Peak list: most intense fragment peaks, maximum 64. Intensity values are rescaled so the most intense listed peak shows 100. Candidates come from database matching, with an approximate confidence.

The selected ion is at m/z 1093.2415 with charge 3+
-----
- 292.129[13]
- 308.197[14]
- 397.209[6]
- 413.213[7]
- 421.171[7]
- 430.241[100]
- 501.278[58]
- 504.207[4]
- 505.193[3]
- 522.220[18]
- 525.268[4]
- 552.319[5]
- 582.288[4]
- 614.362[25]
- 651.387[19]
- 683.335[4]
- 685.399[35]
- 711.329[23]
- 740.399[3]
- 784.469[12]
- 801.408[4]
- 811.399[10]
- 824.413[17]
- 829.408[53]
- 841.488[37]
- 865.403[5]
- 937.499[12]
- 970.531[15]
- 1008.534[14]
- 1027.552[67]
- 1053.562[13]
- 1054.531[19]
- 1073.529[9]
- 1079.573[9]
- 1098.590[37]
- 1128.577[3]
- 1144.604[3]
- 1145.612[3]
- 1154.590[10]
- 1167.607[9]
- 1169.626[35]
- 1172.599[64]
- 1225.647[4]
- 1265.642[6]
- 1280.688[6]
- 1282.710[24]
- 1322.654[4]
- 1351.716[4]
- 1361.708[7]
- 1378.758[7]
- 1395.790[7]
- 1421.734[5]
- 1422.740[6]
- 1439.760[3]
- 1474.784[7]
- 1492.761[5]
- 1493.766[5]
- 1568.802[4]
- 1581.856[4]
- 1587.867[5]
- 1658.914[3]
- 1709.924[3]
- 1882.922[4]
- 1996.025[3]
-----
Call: YQETPPLPFVPGLEGAGEILAAGEGVALAPGTR
Match confidence: secure
Bonds covered: 21 of 32 | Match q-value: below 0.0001
Identified fragments: y4 = 430.241; y11 = 1027.552; b10 = 1172.599; y5 = 501.278; b7 = 829.408; y12 = 1098.590; y9 = 841.488; y7 = 685.399; y13 = 1169.626; y6 = 614.362; y14 = 1282.710; PPLPFV internal = 651.387; b4 = 522.220; y10 = 970.531; PPL internal = 308.197; y23 2+ = 1053.562; b2 = 292.129; y8 = 784.469; b10-H2O = 1154.590; b7-H2O = 811.399; b9 = 1073.529; y15 = 1395.790; y29 2+ = 1378.758; y4-NH3 = 413.213; b3 = 421.171; b13-NH3 = 1422.740; PGLE internal = 397.209; b13-H2O = 1421.734; PPLPF internal = 552.319; b4-H2O = 504.207; b14 = 1568.802; y17 = 1581.856; b18 = 1882.922; a7 = 801.408; PGLEGA internal = 525.268; a10 isotope = 1145.612; a10 = 1144.604; y19 = 1709.924; b13 = 1439.760; b4-NH3 = 505.193

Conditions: Organism of origin: Paracoccus denitrificans SD1. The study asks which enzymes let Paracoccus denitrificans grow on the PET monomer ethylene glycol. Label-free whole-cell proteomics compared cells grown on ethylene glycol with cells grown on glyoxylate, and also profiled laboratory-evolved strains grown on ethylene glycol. Conditions of this sample: material: cells. The digestion used trypsin. Instrument and fragmentation method: Orbitrap Exploris 480, HCD.